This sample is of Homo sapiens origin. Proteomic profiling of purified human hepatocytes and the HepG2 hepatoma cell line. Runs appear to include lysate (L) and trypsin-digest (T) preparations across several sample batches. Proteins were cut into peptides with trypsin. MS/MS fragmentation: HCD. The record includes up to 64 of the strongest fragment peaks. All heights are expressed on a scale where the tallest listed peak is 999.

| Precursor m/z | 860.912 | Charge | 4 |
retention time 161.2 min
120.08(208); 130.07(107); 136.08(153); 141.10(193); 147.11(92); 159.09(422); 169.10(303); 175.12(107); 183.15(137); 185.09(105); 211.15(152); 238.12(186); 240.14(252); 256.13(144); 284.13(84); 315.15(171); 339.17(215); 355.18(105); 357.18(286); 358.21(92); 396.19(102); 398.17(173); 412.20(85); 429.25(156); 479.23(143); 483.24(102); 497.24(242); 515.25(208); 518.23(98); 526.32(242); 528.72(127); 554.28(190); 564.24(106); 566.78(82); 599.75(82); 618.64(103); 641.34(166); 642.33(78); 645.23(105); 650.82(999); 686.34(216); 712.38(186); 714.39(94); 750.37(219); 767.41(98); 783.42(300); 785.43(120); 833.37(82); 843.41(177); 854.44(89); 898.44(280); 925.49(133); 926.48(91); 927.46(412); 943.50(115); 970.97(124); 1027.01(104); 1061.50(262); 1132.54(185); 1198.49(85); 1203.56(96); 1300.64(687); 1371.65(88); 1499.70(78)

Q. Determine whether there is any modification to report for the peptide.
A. Yes, the peptide bears carbamidomethylation on C15.

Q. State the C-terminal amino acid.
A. That is arginine (R).

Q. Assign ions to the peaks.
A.
immonium F	120.08
immonium Y	136.08
int AP-CO	141.10
immonium W	159.09
int AP	169.10
y1+	175.12
int PI-CO	183.15
int PS	185.09
int PI	211.15
b3-H2O+	238.12
int AAP	240.14
b3+	256.13
int PGE	284.13
int AWG	315.15
int PAW	355.18
int PSAT	357.18
int PIF	358.21
b5-H2O+	396.19
int PGEN	398.17
int PAWG	412.20
int PIFA	429.25
int PAWGA	483.24
b6-H2O+	497.24
b6+	515.25
int PAAYD	518.23
y4+	526.32
y10++	566.78
y18+++	618.64
y5+	641.34
int PGENC[+57.0215]S	645.23
y12++	650.82
y13++	686.34
y6+	712.38
y15++	750.37
y7+	783.42
y24+++	833.37
y16++	843.41
b9-H2O+	854.44
y8+	898.44
b10-H2O+	925.49
y18++	927.46
y19++	970.97
y9+	1061.50
y10+	1132.54
y12+	1300.64

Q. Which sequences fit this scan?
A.
1) SAPSATPIFAPGENC[+57.0215]SPAWGAAPAAYDAADTHLR - 0.98

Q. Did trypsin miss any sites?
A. No site was missed.

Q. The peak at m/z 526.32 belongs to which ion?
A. The ion at m/z 526.32 is y4+, corresponding to the last 4 residues (THLR), charge 1+.